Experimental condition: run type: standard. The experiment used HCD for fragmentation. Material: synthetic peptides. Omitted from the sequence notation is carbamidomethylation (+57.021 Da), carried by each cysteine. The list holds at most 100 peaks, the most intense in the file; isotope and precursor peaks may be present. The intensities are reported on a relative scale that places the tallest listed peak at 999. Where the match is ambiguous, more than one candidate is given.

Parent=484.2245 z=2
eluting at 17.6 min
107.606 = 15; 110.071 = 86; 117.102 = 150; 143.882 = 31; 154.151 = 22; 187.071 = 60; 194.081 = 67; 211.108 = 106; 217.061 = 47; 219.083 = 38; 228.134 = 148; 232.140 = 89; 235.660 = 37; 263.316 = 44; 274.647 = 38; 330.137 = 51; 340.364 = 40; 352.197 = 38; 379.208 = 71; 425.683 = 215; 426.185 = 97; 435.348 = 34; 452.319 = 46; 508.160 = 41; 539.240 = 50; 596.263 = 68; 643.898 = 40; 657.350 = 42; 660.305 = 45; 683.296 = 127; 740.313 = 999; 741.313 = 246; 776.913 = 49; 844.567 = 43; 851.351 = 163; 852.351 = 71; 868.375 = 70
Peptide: VQGSGCFGR (near certain, 99%)
Chemical formula: C39H62N14O13S
Theoretical neutral mass: 966.4341 Da
Precursor error: +0.3 ppm
Peak annotations:
- b2-NH3, 211.108
- b2, 228.134
- y2, 232.140
- y3, 379.208
- y8-H2O^2, 425.683
- y8-H2O^2 isotope, 426.185
- y4, 539.240
- y5, 596.263
- y6, 683.296
- y7, 740.313
- y7 isotope, 741.313
- y8-NH3, 851.351
- y8-NH3 isotope, 852.351
- y8, 868.375